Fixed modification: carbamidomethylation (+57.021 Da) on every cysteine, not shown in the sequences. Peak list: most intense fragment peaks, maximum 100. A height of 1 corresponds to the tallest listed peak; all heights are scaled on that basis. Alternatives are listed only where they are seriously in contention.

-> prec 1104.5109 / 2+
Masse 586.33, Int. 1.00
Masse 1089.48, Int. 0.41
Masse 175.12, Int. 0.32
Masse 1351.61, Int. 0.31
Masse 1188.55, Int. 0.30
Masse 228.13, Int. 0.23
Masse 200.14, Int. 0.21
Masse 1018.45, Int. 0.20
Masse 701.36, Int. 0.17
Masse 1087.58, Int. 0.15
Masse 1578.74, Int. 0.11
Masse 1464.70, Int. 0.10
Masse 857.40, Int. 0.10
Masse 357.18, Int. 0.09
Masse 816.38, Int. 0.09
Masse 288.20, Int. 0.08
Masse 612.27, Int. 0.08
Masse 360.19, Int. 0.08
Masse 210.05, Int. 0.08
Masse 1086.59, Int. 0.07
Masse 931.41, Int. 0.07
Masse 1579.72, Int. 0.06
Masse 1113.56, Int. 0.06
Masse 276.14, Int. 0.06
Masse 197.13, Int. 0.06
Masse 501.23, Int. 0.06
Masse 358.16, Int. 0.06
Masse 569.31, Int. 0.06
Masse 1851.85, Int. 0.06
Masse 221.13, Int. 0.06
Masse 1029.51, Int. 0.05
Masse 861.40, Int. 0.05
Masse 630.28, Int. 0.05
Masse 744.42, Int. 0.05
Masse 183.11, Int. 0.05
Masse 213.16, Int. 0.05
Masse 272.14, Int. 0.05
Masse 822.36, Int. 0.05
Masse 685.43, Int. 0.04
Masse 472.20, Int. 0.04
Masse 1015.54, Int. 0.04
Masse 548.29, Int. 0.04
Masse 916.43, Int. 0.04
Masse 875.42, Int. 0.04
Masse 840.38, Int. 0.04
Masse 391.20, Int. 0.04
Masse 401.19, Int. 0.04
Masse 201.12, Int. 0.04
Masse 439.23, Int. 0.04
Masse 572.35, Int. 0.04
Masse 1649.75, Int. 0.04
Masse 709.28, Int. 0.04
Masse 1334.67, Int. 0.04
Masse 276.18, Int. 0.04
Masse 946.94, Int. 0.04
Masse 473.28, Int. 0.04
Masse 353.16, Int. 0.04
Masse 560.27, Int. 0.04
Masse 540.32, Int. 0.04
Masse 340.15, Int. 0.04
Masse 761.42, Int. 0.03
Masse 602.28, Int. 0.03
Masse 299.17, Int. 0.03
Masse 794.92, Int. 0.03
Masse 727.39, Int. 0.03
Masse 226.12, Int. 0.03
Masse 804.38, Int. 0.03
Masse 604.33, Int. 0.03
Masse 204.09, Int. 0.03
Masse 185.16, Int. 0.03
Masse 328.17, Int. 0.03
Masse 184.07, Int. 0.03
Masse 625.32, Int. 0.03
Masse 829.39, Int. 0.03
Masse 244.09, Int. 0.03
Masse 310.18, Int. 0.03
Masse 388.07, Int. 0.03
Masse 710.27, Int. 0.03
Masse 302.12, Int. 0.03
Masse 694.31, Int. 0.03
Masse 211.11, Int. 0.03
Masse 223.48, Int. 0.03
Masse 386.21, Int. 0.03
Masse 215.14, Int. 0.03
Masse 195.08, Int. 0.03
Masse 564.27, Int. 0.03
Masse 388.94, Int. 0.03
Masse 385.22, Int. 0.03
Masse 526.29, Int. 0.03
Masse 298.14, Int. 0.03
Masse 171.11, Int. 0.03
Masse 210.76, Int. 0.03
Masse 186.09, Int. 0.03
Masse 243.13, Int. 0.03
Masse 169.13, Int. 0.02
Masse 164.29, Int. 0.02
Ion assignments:
| m/z | ion |
|---|---|
| 586.33 | y5 |
| 1089.48 | y10 |
| 175.12 | y1 |
| 1351.61 | y12 |
| 1188.55 | y11 |
| 228.13 | b2 |
| 200.14 | a2 |
| 1018.45 | y9 |
| 701.36 | y6 |
| 1578.74 | y14 |
| 1464.70 | y13 |
| 857.40 | b8 |
| 357.18 | b3 |
| 816.38 | y7 |
| 288.20 | y2 |
| 612.27 | b6-H2O |
| 931.41 | y8 |
| 358.16 | internal LED |
| 569.31 | y5-NH3 |
| 1851.85 | y17 |
| 630.28 | b6 |
| 472.20 | b4 |
| 840.38 | b8-NH3 |
| 340.15 | b3-NH3 |
| 602.28 | a6 |
| 299.17 | internal ANL |
| 211.11 | b2-NH3 |
| 386.21 | internal SANL |
| 215.14 | internal LE-CO |
| 385.22 | y3-NH3 |
| 171.11 | internal VA |
| 186.09 | internal AN |
| 243.13 | internal LE |
Ranked matches: {"NLEDSANLYVASDDDPSNLR": "99%"}
Modifications: none
Molecular formula: C91H142N26O38
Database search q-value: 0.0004
Neutral mass: 2207.007 Da
Cleavage: one end was not made by the enzyme
Stretches of unproven order: N1-L2, S5-A6, P16-N18

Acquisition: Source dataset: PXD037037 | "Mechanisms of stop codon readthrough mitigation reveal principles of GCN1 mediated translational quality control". The study's record names Caenorhabditis elegans and Homo sapiens. The protease used was trypsin. The mass spectrometer used was Q Exactive HF, with HCD as the fragmentation method.